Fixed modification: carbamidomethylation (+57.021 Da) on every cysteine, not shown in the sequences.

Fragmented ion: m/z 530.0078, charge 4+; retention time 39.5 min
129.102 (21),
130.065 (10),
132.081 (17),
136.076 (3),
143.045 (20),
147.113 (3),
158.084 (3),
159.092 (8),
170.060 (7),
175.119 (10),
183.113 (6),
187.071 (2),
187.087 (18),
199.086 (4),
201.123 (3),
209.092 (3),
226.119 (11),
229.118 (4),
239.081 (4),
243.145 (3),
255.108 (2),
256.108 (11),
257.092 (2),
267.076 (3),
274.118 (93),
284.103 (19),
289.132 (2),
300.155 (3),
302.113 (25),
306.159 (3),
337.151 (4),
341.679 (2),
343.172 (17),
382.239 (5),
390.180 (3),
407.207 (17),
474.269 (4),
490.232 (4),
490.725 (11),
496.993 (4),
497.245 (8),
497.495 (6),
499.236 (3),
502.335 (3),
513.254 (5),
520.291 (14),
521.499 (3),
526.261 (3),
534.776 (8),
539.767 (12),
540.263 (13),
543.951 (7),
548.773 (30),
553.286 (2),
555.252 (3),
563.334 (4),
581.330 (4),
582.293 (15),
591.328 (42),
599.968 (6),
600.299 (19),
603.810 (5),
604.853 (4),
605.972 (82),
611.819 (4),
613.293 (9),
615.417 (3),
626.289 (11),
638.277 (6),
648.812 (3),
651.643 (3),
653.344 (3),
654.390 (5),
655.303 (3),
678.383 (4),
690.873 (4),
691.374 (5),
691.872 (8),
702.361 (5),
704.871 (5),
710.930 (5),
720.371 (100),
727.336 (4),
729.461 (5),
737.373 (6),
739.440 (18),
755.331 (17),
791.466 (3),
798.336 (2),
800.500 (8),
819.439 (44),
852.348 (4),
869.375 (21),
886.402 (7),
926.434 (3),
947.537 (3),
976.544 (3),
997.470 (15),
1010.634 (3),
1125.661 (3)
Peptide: DWADRPGEENKVEAITMR
Probability: 0.99
From protein: Multidrug efflux pump subunit AcrB (acrB, P31224); Location: 633-650; Taxon: Escherichia coli; Precursor neutral mass: 2116.002 Da; Residues whose order the peaks leave open: D1-W2, P6-N10
Ions assigned: 720.37 (y6), 274.12 (a2), 605.97 (y16^3+), 819.44 (y7), 591.33 (y5), 302.11 (b2), 284.10 (b2-H2O), 755.33 (b13-NH3^2+), 343.17 (internal-ADR), 407.21 (y3), 582.29 (y15^3+), 520.29 (y4), 175.12 (y1), 159.09 (immonium W), 543.95 (y14^3+), 737.37 (y13^2+), 702.36 (y6-H2O), 474.27 (y8^2+), 229.12 (internal-VE), 243.15 (internal-NK), 201.12 (internal-VE-CO), 655.30 (internal-PGEENK), 947.54 (y8), 306.16 (y2), 390.18 (y3-NH3), 300.16 (internal-VEA), 187.07 (internal-AD), 289.13 (y2-NH3)

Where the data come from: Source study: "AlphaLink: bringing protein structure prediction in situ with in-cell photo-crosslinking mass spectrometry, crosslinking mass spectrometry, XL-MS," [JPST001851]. The sample was obtained from Escherichia coli. The sample: run type: fraction series; strain: K12; material: cells; treatment: photo-leucine labelling and in-cell UV crosslinking; dose: 0.75 mM photo-leucine; time: 22 h growth; medium: M9 minimal medium with 0.2% glucose; extract: membrane fraction, crosslinked peptides enriched by SCX and SEC; fraction: SCX20_SEC10. Protease: trypsin. MS instrument: Orbitrap Fusion Lumos.